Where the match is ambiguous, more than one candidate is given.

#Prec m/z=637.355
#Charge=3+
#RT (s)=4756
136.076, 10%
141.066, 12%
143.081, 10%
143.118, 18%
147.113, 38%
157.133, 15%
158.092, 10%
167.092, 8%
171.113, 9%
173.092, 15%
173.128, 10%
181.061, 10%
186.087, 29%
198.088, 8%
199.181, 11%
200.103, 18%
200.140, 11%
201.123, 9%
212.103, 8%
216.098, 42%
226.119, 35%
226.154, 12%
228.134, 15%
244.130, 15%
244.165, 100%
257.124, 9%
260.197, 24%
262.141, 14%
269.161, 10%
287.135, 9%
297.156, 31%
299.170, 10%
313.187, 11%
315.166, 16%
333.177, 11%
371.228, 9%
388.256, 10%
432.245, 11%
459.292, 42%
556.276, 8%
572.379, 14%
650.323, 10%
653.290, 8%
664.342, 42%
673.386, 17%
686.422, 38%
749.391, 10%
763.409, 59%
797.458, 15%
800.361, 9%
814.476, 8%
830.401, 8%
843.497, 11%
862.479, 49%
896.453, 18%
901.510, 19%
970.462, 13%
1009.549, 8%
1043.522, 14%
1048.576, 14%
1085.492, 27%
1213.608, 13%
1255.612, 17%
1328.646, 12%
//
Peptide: (+57.02)-LLNHEVVFSQNIAQLK (80%); alternatively LLNH(+57.02)EVVFSQNIAQLK (5%); alternatively anything else (15%)
Positional isomers that this scan does not fully resolve.
Fragment annotation (first sequence): {"147.113": "y1", "260.197": "y2", "388.256": "y3", "459.292": "y4", "572.379": "y5", "686.422": "y6", "814.476": "y7", "901.510": "y8", "1048.576": "y9", "171.113": "b1", "664.342": "b5", "763.409": "b6", "862.479": "b7", "1009.549": "b8", "371.228": "y3-NH3", "797.458": "y7-NH3", "143.118": "a1", "299.170": "int. NIA", "313.187": "int. IAQ"}

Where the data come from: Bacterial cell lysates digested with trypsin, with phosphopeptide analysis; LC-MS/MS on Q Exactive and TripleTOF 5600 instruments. Sample details: organism: Helicobacter pylori. Digestion of the proteins employed trypsin.